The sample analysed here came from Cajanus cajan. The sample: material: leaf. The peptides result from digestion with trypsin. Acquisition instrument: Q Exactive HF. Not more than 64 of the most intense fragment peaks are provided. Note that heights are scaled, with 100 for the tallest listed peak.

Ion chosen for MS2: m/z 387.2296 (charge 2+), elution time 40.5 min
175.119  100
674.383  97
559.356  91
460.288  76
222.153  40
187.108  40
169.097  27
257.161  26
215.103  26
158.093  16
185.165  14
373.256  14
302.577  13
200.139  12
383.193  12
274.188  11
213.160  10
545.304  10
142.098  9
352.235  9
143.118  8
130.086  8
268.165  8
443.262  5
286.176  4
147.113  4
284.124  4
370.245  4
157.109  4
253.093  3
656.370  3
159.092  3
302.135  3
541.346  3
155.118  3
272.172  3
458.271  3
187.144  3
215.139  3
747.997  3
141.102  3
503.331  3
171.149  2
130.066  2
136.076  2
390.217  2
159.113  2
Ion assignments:
  175.119 y1+
  674.383 y6+
  559.356 y5+
  460.288 y4+
  187.108 a2+
  257.161 y2-NH3+
  215.103 b2+
  158.093 y1-NH3+
  373.256 y3+
  383.193 b4-H2O+
  274.188 y2+
  443.262 y4-NH3+
  286.176 a3+
  284.124 internal DVS-H2O
  157.109 y1-H2O+
  656.370 y6-H2O+
  302.135 internal DVS
  541.346 y5-H2O+
Best match: VDVSVVR (0.99)
PTMs: none
Elemental formula: C33H60N10O11
Calculated mass: 772.4443 Da
Precursor mass error: +0.4 ppm
Explained intensity: 71%
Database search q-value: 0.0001
From protein: non-specific serine/threonine protein kinase (KK1_009437, A0A151TT75)
Species: Cajanus cajan